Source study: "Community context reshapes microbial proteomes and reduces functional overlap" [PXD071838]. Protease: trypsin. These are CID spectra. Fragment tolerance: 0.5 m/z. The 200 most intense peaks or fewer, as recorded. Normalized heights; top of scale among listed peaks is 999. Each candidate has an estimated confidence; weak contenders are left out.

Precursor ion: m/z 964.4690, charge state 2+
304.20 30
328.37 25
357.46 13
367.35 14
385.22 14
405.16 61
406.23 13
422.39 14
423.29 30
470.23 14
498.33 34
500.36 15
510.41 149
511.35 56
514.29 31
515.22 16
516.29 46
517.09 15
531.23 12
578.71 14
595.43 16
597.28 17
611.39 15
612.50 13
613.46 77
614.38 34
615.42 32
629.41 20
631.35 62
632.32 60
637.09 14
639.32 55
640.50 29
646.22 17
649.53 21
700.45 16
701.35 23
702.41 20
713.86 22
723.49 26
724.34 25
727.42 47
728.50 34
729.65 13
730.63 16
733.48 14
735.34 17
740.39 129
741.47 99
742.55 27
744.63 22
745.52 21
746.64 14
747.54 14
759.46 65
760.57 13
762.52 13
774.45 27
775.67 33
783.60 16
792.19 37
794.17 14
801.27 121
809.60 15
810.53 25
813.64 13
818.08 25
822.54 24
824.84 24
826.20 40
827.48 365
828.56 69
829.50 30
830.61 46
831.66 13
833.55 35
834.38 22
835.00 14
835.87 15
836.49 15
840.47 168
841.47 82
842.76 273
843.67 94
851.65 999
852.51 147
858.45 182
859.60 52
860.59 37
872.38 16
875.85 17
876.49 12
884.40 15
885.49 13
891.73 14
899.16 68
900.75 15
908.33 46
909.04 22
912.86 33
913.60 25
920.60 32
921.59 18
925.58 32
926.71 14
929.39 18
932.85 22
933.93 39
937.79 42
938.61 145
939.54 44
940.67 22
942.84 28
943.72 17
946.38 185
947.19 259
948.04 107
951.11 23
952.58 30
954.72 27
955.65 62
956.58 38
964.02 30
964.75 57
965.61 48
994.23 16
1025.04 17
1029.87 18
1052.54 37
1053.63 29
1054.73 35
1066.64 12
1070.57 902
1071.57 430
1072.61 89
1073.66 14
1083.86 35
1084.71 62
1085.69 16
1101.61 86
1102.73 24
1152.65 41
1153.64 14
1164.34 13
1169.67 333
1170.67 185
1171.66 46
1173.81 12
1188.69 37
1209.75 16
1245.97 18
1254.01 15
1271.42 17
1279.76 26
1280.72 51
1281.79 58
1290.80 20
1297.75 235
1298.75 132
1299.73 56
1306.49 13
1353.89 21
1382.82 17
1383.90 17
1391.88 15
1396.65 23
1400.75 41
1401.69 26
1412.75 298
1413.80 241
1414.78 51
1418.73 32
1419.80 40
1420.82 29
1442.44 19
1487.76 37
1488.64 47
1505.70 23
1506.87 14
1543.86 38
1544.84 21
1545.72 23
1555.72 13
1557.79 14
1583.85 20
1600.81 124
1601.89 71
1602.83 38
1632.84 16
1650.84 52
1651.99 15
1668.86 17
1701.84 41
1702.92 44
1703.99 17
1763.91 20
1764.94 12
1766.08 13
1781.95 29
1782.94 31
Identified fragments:
* 423.29 = y3 +YIK
* 510.41 = y4 +S
* 639.32 = y5 +E
* 740.39 = y6 +T
* 827.48 = y7 +S
* 1070.57 = y9 +NE
* 1169.67 = y10 +V
* 1297.75 = y11 +Q
* 1412.75 = y12 +D
* 1543.86 = y13 +M
* 1600.81 = y14 +G
* 801.27 = y14++
* 1701.84 = y15 +T
* 851.65 = y15++
* 328.37 = b3 +LLT
* 516.29 = b5 +GM
* 631.35 = b6 +D
* 759.46 = b7 +Q
* 858.45 = b8 +V
* 1101.61 = b10 +NE
* 1188.69 = b11 +S
* 1418.73 = b13 +TE
* 1505.70 = b14 +S
* 1781.95 = b16 +YI
* 723.49 = y6-NH3
* 810.53 = y7-NH3
* 938.61 = y8-H2O
* 1052.54 = y9-H2O
* 1152.65 = y10-NH3
* 1279.76 = y11-H2O
* 1280.72 = y11-NH3
* 1583.85 = y14-NH3
* 842.76 = y15-H2O++
* 498.33 = b5-H2O
* 613.46 = b6-H2O
* 840.47 = b8-H2O
* 1400.75 = b13-H2O
* 1487.76 = b14-H2O
* 1488.64 = b14-NH3
* 1650.84 = b15-H2O
* 1763.91 = b16-H2O
* 511.35 = y4 iso1
* 640.50 = y5 iso1
* 760.57 = b7 iso1
* 828.56 = y7 iso1
* 859.60 = b8 iso1
* 1071.57 = y9 iso1
* 1102.73 = b10 iso1
* 1153.64 = y10-NH3 iso1
* 1298.75 = y11 iso1
* 1413.80 = y12 iso1
* 1506.87 = b14 iso1
* 1544.84 = y13 iso1
* 1601.89 = y14 iso1
* 1651.99 = b15-H2O iso1
* 1702.92 = y15 iso1
* 1782.94 = b16 iso1
Peptide call: LLTGMDQVNESTESYIK [99%]
Mods: none; Precursor error: -0.5 ppm; Explained intensity: 60%; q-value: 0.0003; From protein: Uncharacterized protein (SAMN02745229_02554, A0A1M5ZQ10); Position in protein: 59-75; Neutral mass: 1926.923 Da; Order taken from the database: N9-E10, Y15-I16